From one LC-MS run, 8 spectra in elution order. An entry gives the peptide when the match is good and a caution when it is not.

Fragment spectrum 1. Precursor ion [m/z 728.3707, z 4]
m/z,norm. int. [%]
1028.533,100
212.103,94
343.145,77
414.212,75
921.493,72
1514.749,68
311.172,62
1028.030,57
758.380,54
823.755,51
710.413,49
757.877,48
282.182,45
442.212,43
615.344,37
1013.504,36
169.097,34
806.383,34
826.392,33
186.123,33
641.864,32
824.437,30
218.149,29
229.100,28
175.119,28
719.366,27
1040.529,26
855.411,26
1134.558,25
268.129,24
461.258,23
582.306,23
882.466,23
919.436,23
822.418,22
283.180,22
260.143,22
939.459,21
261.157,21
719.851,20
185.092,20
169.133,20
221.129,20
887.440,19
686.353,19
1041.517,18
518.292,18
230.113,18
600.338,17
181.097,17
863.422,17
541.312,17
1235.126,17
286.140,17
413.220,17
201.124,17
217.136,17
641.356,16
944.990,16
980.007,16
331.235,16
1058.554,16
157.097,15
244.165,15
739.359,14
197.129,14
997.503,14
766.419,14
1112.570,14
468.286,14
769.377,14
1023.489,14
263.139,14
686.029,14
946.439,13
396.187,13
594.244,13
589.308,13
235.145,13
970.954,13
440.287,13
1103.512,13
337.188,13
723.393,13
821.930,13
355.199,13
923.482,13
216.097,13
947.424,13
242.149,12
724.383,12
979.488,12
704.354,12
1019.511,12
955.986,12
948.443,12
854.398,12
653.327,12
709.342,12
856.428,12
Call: MPNVPSTQPAIMKPTEEHPTYTQIAK isolated at M+1 (prob. 0.99)
Backbone bonds with an ion: 16 of 25
Assigned peaks:
mz,ion
201.124,y2-NH3+
218.149,y2+
229.100,b2+
268.129,int(PST-H2O)
282.182,int(PAI)
286.140,int(PST)
311.172,int(PNV)
331.235,y3+
343.145,b3+
413.220,int(PAIM)
414.212,a4+
442.212,b4+
461.258,y8++
541.312,int(PAIMK)
704.354,int(PTYTQI)
709.342,y12++
723.393,y6+
757.877,y13++
758.380,y13++ iso1
821.930,y14++
824.437,y7+
855.411,b8+
856.428,y23+++
887.440,y15++
921.493,y8+
979.488,y17++
1019.511,y18-NH3++
1023.489,b10+
1028.030,y18++
1028.533,y18++ iso1
1041.517,y9-NH3+
1058.554,y9+
1514.749,y13+

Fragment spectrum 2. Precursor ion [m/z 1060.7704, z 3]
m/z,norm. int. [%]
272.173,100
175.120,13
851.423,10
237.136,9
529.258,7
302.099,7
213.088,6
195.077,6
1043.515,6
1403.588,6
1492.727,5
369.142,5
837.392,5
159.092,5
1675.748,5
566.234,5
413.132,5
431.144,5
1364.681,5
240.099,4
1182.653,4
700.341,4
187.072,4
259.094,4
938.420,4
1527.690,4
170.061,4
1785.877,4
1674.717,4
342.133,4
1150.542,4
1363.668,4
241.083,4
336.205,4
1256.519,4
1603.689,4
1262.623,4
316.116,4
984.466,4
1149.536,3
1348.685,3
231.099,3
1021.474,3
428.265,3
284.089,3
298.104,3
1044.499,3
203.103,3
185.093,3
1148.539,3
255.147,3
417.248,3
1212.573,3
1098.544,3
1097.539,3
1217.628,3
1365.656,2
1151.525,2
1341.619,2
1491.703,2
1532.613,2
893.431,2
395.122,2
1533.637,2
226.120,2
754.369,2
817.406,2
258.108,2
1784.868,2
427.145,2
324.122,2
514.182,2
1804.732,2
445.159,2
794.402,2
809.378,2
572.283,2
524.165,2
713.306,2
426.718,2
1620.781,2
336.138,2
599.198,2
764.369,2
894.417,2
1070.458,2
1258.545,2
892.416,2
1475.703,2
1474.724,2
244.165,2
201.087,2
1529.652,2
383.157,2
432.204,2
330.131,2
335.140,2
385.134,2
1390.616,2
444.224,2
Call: ETEN(deam)GEEGEEEAAEFGEEDLFHQQGDPR isolated at M+1 (prob. 0.90)
Backbone bonds with an ion: 12 of 27
Assigned peaks:
mz,ion
175.120,y1+
203.103,a2+
213.088,b2-H2O+
231.099,b2+
255.147,y2-NH3+
272.173,y2+
284.089,int(EN(deam)G-H2O)
298.104,int(GEE-H2O)
302.099,int(EN(deam)G)
316.116,int(GEE)
330.131,int(EEA)
342.133,b3-H2O+
431.144,int(EN(deam)GE)
444.224,y4+
445.159,int(EEGE)
514.182,b5-H2O+
572.283,y5+
700.341,y6+
837.392,y7+
984.466,y8+
1097.539,y9+
1098.544,y9+ iso1
1212.573,y10+
1341.619,y11+
1527.690,y13+

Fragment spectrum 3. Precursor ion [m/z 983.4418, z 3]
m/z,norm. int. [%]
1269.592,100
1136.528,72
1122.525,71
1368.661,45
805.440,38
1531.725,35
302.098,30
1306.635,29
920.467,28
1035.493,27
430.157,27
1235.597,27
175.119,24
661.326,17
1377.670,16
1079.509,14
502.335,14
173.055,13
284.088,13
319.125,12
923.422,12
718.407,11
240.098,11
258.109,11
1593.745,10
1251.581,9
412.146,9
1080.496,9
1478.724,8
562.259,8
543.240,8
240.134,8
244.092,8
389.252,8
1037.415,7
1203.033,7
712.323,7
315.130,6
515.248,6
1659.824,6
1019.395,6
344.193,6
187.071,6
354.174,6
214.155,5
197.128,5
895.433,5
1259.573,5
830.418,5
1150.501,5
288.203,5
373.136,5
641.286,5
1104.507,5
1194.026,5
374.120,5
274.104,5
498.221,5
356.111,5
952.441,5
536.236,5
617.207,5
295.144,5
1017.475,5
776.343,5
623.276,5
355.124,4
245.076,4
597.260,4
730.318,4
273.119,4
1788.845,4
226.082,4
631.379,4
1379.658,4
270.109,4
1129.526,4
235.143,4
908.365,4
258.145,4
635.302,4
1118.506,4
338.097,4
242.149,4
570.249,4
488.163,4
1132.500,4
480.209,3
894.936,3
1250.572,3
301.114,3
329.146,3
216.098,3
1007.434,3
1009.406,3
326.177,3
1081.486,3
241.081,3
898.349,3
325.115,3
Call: DGEQIENEEDEKYVFSDDSSELTIR isolated at M+1 (prob. 0.99)
Backbone bonds with an ion: 21 of 24
Assigned peaks:
mz,ion
173.055,b2+
175.119,y1+
187.071,int(GE)
214.155,int(QI-CO)
216.098,int(EN-CO)
226.082,int(EN-H2O)
240.098,int(EQ-H2O)
240.134,int(EK-H2O)
242.149,int(QI)
244.092,int(EN)
245.076,int(ED)
258.109,int(EQ)
258.145,int(EK)
274.104,a3+
284.088,b3-H2O+
288.203,y2+
302.098,b3+
315.130,int(GEQ)
355.124,int(ENE-H2O)
356.111,int(EED-H2O)
373.136,int(ENE)
374.120,int(EED)
389.252,y3+
412.146,b4-H2O+
430.157,b4+
488.163,int(NEED)
502.335,y4+
515.248,a5+
536.236,int(DEKY)
543.240,b5+
631.379,y5+
635.302,y11++
718.407,y6+
805.440,y7+
830.418,y14++
894.936,y15++
895.433,y15++ iso1
898.349,b8-NH3+
920.467,y8+
952.441,y16++
1017.475,y9-H2O+
1035.493,y9+
1081.486,y18++
1104.507,y10-H2O+
1122.525,y10+
1194.026,y20-H2O++
1203.033,y20++
1250.572,y21-H2O++
1251.581,y11-H2O+
1259.573,y21++
1269.592,y11+
1368.661,y12+
1531.725,y13+
1659.824,y14+
1788.845,y15+

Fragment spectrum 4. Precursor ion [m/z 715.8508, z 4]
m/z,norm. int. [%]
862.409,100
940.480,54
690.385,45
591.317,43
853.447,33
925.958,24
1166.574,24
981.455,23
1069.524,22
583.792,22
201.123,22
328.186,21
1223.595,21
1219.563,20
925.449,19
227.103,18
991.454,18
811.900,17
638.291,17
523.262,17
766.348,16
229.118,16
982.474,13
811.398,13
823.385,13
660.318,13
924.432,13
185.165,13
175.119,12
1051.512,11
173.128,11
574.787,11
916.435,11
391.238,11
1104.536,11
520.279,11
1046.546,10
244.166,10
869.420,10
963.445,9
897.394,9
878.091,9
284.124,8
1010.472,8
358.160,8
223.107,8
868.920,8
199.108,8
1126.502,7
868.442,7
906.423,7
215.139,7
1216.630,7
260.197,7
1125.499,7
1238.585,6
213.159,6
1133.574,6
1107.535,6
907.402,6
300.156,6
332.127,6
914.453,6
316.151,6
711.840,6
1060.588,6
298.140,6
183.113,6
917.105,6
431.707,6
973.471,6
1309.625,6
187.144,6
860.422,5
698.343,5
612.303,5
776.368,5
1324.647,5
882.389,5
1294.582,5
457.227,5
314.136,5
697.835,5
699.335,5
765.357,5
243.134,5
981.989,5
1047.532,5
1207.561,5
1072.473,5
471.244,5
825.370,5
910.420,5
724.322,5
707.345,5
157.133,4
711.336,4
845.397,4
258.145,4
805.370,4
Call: IDSLLENDRQQTHALDIMQDSFNR isolated at M+1 (prob. 0.95)
Backbone bonds with an ion: 12 of 23
Assigned peaks:
mz,ion
175.119,y1+
201.123,a2+
229.118,b2+
298.140,b3-H2O+
300.156,int(ALD)
316.151,b3+
523.262,y4+
583.792,b10-H2O++
638.291,y5+
698.343,b12-H2O++
707.345,b12++
711.336,p-NH3++++
765.357,y13-H2O++
766.348,y6+
811.398,b14++
811.900,b14++ iso1
897.394,y7+
925.449,b16++
925.958,b16++ iso1
973.471,b17-NH3++
981.989,b17++
1010.472,y8+
1047.532,b18++
1125.499,y9+
1126.502,y9+ iso1
1166.574,b10-H2O+
1207.561,y20-NH3++
1238.585,y10+
1309.625,y11+

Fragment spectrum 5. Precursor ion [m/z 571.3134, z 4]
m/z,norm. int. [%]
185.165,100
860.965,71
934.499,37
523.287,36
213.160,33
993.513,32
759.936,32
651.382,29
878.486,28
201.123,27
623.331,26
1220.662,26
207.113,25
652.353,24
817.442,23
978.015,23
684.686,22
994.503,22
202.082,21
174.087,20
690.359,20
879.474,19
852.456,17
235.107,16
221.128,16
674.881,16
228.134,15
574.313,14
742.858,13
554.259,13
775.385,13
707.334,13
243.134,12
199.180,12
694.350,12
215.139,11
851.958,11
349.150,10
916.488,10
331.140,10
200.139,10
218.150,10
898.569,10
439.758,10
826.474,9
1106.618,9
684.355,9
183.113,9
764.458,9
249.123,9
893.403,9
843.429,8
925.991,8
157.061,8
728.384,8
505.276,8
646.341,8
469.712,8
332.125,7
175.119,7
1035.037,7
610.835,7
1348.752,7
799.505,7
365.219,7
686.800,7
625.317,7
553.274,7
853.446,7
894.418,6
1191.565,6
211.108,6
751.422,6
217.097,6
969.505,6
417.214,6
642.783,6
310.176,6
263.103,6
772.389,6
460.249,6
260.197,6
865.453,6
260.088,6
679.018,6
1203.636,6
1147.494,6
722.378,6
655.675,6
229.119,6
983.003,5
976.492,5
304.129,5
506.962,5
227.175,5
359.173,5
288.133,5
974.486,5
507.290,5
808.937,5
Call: VLNSFSDGLKNLDNLKGTFAK isolated at M+1 (prob. 0.99)
Backbone bonds with an ion: 14 of 20
Assigned peaks:
mz,ion
174.087,int(NS-CO)
183.113,y3++
185.165,a2+
200.139,y2-H2O+
201.123,y2-NH3+
202.082,int(NS)
207.113,int(SF-CO)
213.160,b2+
217.097,int(SF-H2O)
218.150,y2+
221.128,int(TF-CO)
228.134,int(LN)
229.119,int(LD)
235.107,int(SF)
249.123,int(TF)
260.088,int(SDG)
310.176,b3-NH3+
331.140,int(NSF-H2O)
349.150,int(NSF)
365.219,y3+
439.758,y8++
505.276,y5-H2O+
506.962,y14+++
523.287,y5+
574.313,y16+++
610.835,y11++
623.331,y17+++
651.382,y6+
674.881,y12++
690.359,y19+++
751.422,y14-NH3++
759.936,y14++
808.937,y15-NH3++
817.442,y15++
851.958,y16-H2O++
852.456,y16-NH3++
860.965,y16++
925.991,y17-NH3++
934.499,y17++
969.505,y18-NH3++
978.015,y18++
1035.037,y19++
1106.618,y10+
1203.636,y11-NH3+
1220.662,y11+
1348.752,y12+

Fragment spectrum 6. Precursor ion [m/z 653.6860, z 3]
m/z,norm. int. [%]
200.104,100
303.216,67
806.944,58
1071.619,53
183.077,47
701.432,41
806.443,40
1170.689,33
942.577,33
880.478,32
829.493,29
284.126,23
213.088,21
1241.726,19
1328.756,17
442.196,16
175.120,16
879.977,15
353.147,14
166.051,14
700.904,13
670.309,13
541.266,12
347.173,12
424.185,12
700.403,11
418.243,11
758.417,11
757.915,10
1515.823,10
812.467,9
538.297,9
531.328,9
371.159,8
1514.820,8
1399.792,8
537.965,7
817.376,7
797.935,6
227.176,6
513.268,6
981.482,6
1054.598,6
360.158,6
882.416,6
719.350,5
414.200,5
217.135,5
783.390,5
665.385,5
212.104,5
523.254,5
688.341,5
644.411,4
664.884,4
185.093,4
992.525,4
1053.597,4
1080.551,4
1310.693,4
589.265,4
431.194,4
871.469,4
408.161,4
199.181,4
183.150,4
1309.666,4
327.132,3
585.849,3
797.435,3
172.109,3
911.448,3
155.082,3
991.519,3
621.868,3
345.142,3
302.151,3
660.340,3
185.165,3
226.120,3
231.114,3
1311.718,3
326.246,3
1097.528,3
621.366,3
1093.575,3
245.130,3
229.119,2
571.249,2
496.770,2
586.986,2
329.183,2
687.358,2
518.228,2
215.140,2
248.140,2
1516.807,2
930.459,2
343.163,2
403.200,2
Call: AQFPDASAVELQGLIDKR isolated at M+1 (prob. 0.99)
Backbone bonds with an ion: 16 of 17
Assigned peaks:
mz,ion
172.109,a2+
175.120,y1+
183.077,b2-NH3+
185.093,int(PD-CO)
199.181,int(LI-CO)
200.104,b2+
213.088,int(PD)
217.135,int(FP-CO)
227.176,int(LI)
229.119,int(VE)
245.130,int(FP)
284.126,int(PDA)
303.216,y2+
329.183,int(ASAV)
345.142,int(DASA)
347.173,b3+
360.158,int(FPD)
371.159,int(PDAS)
418.243,y3+
431.194,int(FPDA)
442.196,int(PDASA)
531.328,y4+
537.965,y15+++
538.297,y15+++ iso1
541.266,int(PDASAV)
585.849,y10++
586.986,y16+++
621.366,y11++
621.868,y11++ iso1
644.411,y5+
664.884,y12++
665.385,y12++ iso1
700.403,y13++
700.904,y13++ iso1
701.432,y6+
757.915,y14++
758.417,y14++ iso1
797.435,y15-H2O++
797.935,y15-NH3++
806.443,y15++
806.944,y15++ iso1
812.467,y7-NH3+
829.493,y7+
871.469,y16-NH3++
879.977,y16++
880.478,y16++ iso1
942.577,y8+
1054.598,y9-NH3+
1071.619,y9+
1170.689,y10+
1241.726,y11+
1328.756,y12+
1399.792,y13+
1514.820,y14+
1515.823,y14+ iso1

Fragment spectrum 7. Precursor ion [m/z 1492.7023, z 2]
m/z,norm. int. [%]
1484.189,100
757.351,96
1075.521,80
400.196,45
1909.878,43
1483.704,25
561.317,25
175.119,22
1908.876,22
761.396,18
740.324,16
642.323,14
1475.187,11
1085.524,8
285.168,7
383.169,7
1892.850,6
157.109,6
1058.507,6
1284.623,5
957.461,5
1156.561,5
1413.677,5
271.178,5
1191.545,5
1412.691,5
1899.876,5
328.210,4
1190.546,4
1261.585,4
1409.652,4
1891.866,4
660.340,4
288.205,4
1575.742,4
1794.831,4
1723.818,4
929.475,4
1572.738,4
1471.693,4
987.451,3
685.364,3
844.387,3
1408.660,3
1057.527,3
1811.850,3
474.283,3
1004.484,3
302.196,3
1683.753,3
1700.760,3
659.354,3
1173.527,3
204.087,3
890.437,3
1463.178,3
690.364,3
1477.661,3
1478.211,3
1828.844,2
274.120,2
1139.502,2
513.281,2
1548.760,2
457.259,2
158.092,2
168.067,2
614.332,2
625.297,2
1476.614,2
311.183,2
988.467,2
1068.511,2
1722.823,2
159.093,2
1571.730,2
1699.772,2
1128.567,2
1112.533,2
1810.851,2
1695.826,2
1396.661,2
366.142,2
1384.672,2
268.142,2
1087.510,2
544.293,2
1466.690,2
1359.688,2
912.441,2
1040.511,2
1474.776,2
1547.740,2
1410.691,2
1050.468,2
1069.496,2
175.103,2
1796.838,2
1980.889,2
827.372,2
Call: RQDLEDSLQAQQYFADANEAESWLR isolated at M+1 (prob. 0.85); else RQDLEDSLQAQQ(deam)YFADANEAESWLR (prob. 0.10)
Deamidation and a 13C precursor both add about 1 Da.
Backbone bonds with an ion: 23 of 24
Assigned peaks for the first candidate:
mz,ion
157.109,y1-H2O+
158.092,y1-NH3+
159.093,imm(W)
175.119,y1+
268.142,b2-NH3+
271.178,y2-NH3+
274.120,int(SW)
285.168,b2+
288.205,y2+
383.169,b3-NH3+
400.196,b3+
457.259,y3-NH3+
474.283,y3+
513.281,b4+
544.293,y4-NH3+
561.317,y4+
614.332,a5+
625.297,b5-NH3+
642.323,b5+
690.364,y5+
740.324,b6-NH3+
757.351,b6+
761.396,y6+
844.387,b7+
890.437,y7+
929.475,a8+
957.461,b8+
987.451,y8-NH3+
1004.484,y8+
1057.527,a9+
1058.507,y9-NH3+
1068.511,b9-NH3+
1075.521,y9+
1085.524,b9+
1128.567,a10+
1156.561,b10+
1173.527,y10-NH3+
1190.546,y10+
1191.545,y10+ iso1
1261.585,y11+
1284.623,b11+
1408.660,y12+
1409.652,y12+ iso1
1412.691,b12+
1483.704,p-NH3++
1571.730,y13+
1572.738,y13+ iso1
1575.742,b13+
1699.772,y14+
1722.823,b14+
1723.818,b14+ iso1
1891.866,b16-NH3+
1908.876,b16+
1909.878,b16+ iso1

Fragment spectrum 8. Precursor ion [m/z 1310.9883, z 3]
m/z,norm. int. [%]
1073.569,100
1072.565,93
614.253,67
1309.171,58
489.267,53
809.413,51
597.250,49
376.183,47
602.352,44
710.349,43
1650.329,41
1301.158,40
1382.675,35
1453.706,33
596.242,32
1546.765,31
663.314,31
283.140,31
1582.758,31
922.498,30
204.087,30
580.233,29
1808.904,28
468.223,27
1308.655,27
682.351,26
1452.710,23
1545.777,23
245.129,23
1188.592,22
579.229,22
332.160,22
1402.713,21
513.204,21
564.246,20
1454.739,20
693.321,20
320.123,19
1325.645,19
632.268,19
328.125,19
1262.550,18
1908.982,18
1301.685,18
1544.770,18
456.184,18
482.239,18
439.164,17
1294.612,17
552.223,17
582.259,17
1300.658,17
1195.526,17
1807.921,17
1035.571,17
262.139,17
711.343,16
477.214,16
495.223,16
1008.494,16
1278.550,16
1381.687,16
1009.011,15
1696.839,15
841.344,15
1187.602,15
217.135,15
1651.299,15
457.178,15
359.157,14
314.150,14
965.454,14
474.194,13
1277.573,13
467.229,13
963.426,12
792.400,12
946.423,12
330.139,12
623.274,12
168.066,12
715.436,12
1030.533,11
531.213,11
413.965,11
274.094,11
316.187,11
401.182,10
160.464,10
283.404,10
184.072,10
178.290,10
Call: SGGSGQGTPFSYSVPGQANEIVLLEAGHDPMELLINDK isolated at M+3 (prob. 0.55); else SGGSGQGTPFSYSVPGQAN(deam)EIVLLEAGHDPMELLINDK isolated at M+2 (prob. 0.30); else SGGSGQGTPFSYSVPGQ(deam)ANEIVLLEAGHDPMELLINDK isolated at M+2 (prob. 0.05)
Deamidation and a 13C precursor both add about 1 Da.
Assigned peaks for the first candidate:
mz,ion
184.072,b3-H2O+
262.139,y2+
283.140,int(PGQ)
314.150,int(PFS-H2O)
328.125,b5-H2O+
330.139,int(GSGQ)
332.160,int(PFS)
359.157,y3-NH3+
376.183,y3+
456.184,b6-H2O+
468.223,int(PGQAN)
474.194,b6+
489.267,y4+
495.223,int(PFSY)
513.204,b7-H2O+
531.213,b7+
582.259,int(PFSYS)
602.352,y5+
614.253,b8-H2O+
632.268,b8+
682.351,y12-H2O++
715.436,y6+
963.426,b11+
1072.565,y9+
1073.569,y9+ iso1
1187.602,y10+
1308.655,y24++
1381.687,y12+
1452.710,y13+
1453.706,y13+ iso1
1807.921,y16+

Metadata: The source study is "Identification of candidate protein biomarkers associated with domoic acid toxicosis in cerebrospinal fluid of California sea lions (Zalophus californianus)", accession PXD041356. The sample was prepared from Zalophus californianus. Recorded for this sample: material: cerebrospinal fluid; setting: stranded animals in rehabilitation, collected post-mortem. Protein cleavage by trypsin. Mass spectrometer: Orbitrap Fusion Lumos.